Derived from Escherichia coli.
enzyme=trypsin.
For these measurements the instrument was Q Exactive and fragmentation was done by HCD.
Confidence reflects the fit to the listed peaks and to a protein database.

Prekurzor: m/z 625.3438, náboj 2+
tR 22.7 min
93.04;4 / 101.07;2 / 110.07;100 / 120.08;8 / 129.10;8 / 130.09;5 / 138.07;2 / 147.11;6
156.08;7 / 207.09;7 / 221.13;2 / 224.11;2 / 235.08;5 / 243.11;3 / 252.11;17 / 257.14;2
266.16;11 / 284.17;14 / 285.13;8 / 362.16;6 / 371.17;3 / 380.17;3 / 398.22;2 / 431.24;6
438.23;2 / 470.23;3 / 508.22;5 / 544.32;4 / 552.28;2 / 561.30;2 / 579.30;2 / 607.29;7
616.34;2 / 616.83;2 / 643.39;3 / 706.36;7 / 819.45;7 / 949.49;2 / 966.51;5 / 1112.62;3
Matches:
1. HNQQVVLFHK | 0.99
Formula: C57H88N18O14 | Theoretical neutral mass: 1248.6727 Da | Share of listed intensity explained: 90% | Bond coverage: 9 of 9 | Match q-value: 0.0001 | Protein's organism: Escherichia coli | Precursor neutral mass: 1248.673 Da | Order not fixed by the main ion series: none
Peaks accounted for:
93.04;4 "?" / 101.07;2 "immonium Q" / 110.07;100 "immonium H" / 120.08;8 "immonium F" / 129.10;8 "y1-H2O" / 130.09;5 "y1-NH3" / 138.07;2 "?" / 147.11;6 "y1"
156.08;7 "?" / 207.09;7 "?" / 221.13;2 "?" / 224.11;2 "a2" / 235.08;5 "b2-NH3" / 243.11;3 "NQ internal" / 252.11;17 "b2" / 257.14;2 "?"
266.16;11 "y2-H2O" / 284.17;14 "y2" / 285.13;8 "FH internal" / 362.16;6 "b3-H2O" / 371.17;3 "NQQ internal" / 380.17;3 "b3" / 398.22;2 "LFH internal" / 431.24;6 "y3"
438.23;2 "?" / 470.23;3 "NQQV internal" / 508.22;5 "b4" / 544.32;4 "y4" / 552.28;2 "?" / 561.30;2 "?" / 579.30;2 "a5" / 607.29;7 "b5"
616.34;2 "parent-H2O^2" / 616.83;2 "parent-NH3^2" / 643.39;3 "y5" / 706.36;7 "b6" / 819.45;7 "b7" / 949.49;2 "b8-NH3" / 966.51;5 "b8" / 1112.62;3 "y9"